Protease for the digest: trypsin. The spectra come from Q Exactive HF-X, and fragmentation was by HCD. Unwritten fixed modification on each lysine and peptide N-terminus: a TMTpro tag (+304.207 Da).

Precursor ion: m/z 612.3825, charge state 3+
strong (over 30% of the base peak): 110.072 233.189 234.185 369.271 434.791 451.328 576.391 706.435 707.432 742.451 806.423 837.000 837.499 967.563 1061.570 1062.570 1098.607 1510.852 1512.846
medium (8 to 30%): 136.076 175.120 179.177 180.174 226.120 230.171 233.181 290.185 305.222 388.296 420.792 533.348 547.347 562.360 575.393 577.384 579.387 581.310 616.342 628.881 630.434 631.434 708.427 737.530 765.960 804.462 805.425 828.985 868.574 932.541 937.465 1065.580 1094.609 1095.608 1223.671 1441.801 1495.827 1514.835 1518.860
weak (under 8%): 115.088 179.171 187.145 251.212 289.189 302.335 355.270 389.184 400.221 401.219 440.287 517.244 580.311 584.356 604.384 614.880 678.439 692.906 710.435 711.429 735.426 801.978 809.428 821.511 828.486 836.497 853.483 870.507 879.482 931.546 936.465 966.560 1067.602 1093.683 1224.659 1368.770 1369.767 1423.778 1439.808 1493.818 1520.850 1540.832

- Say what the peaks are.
  451.328 is y1 +K | 579.387 is y2 +Q | 742.451 is y3 +Y | 870.507 is y4 +Q | 967.563 is y5 +P | 1098.607 is y6 +M | 737.530 is b1 +K | 369.271 is b1(2+) | 868.574 is b2 +M | 434.791 is b2(2+) | 1093.683 is b4 +PQ | 547.347 is b4(2+) | 628.881 is b5(2+) +Y | 692.906 is b6(2+) +Q | 562.360 is y2-NH3 | 853.483 is y4-NH3 | 136.076 is imm Y

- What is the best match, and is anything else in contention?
  KMPQYQK - 0.99

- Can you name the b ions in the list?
  b1, b2, b4, b5 and b6.

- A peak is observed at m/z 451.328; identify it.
  m/z 451.328 is assigned as y1, that is, the last residue (K), charge 1+.

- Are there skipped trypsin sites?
  Total missed: 1 (after K1).